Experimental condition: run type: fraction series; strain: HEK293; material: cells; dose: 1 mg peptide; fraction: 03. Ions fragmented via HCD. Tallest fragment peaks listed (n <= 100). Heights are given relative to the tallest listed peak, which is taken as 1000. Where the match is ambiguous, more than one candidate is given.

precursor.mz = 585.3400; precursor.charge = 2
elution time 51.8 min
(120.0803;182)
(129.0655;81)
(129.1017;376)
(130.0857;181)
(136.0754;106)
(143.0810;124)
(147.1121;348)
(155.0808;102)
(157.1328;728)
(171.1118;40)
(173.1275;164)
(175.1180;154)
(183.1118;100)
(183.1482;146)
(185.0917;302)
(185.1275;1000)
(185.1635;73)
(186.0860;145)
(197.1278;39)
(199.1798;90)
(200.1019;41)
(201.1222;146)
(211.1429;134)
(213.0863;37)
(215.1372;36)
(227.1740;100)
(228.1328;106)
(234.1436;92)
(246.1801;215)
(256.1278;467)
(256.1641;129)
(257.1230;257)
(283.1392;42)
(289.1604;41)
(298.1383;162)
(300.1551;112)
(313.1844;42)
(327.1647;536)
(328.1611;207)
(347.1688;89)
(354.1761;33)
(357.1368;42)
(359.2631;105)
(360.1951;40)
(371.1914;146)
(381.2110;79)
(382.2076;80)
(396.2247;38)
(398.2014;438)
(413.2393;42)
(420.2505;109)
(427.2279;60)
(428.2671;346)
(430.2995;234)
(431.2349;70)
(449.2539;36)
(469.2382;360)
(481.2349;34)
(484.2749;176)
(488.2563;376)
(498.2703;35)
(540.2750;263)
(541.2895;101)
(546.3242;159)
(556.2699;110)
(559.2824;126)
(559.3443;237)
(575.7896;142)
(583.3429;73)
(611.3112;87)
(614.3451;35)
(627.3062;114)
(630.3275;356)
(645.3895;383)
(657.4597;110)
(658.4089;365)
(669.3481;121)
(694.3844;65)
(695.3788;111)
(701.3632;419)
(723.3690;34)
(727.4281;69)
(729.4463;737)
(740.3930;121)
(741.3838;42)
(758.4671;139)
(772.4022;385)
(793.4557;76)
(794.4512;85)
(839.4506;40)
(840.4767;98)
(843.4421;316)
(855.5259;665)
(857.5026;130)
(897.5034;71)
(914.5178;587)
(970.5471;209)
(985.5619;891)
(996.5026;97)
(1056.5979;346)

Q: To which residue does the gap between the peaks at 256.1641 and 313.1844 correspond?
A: That is a gap of 57.0203, so it matches glycine (G) (residue mass 57.0215).

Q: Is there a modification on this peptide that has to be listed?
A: No, there is none to report.

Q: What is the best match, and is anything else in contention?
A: IAAGQAVEAIVK (prob. 0.90)

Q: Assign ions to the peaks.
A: y1-H2O at 129.1017; y1-NH3 at 130.0857; y1 at 147.1121; a2 at 157.1328; b2 at 185.1275; internal-AAG at 200.1019; y2 at 246.1801; b3 at 256.1641; internal-AGQ at 257.1230; internal-AVE at 300.1551; b4 at 313.1844; internal-AAGQ at 328.1611; y3 at 359.2631; internal-AVEA at 371.1914; internal-VEAI at 413.2393; y8-H2O²⁺ at 420.2505; y4 at 430.2995; y9-NH3²⁺ at 449.2539; y10-H2O²⁺ at 484.2749; y5 at 559.3443; y6 at 658.4089; b8-NH3 at 723.3690; y7 at 729.4463; b8 at 740.3930; y8-NH3 at 840.4767; y8 at 857.5026; y9-NH3 at 897.5034; y9 at 914.5178; y10 at 985.5619; y11 at 1056.5979
Apparently also in the isolation window: (ac)-AAAAAAAAAAKAAK (2+), giving b2 at 185.0917; b3 at 256.1278; b4 at 327.1647; b5 at 398.2014; b6 at 469.2382; b7 at 540.2750; b8 at 611.3112